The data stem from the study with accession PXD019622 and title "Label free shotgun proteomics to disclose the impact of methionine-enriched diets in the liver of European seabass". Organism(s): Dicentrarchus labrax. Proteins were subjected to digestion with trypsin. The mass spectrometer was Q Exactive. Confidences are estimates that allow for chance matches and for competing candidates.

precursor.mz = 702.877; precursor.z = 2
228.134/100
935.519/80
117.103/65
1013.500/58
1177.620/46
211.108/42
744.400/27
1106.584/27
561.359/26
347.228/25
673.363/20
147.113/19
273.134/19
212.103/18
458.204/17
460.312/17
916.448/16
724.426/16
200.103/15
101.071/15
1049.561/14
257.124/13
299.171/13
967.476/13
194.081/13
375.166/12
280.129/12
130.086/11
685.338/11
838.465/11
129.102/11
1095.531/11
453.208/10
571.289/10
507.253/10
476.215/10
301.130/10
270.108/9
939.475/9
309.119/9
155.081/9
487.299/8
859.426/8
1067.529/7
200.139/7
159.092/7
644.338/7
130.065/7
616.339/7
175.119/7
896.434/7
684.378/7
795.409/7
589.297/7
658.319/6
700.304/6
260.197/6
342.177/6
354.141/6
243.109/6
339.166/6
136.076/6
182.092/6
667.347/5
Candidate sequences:
- VQAGNPNYTISLK (high, 99%)
PTMs: none; Elemental formula: C62H101N17O20; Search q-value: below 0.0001; Taxon: Dicentrarchus labrax; Residues the ladder does not order: V1-Q2
Fragment ions:
101.071 → imm. Q
129.102 → y1-H2O+
130.086 → y1-NH3+
136.076 → imm. Y
147.113 → y1+
200.103 → internal QA
200.139 → a2+
211.108 → b2-NH3+
212.103 → internal NP
228.134 → b2+
243.109 → internal AGN
257.124 → internal QAG
260.197 → y2+
299.171 → b3+
339.166 → b4-NH3+
347.228 → y3+
375.166 → internal PNY
453.208 → b5-NH3+
460.312 → y4+
476.215 → internal PNYT
561.359 → y5+
589.297 → internal PNYTI
644.338 → y12-H2O++
724.426 → y6+
838.465 → y7+
935.519 → y8+
1049.561 → y9+
1106.584 → y10+
1177.620 → y11+
Apparently also in the isolation window: NWLRDPNAQPGDAGEQAIR, charge 3, m/z 703.35; its peaks: y1+ 175.119, b2+ 301.130, y4+ 487.299, y5+ 616.339, y6+ 673.363, b5+ 685.338, y7+ 744.400, y8+ 859.426, b7+ 896.434, y9+ 916.448, b8+ 967.476, y10+ 1013.500, b9+ 1095.531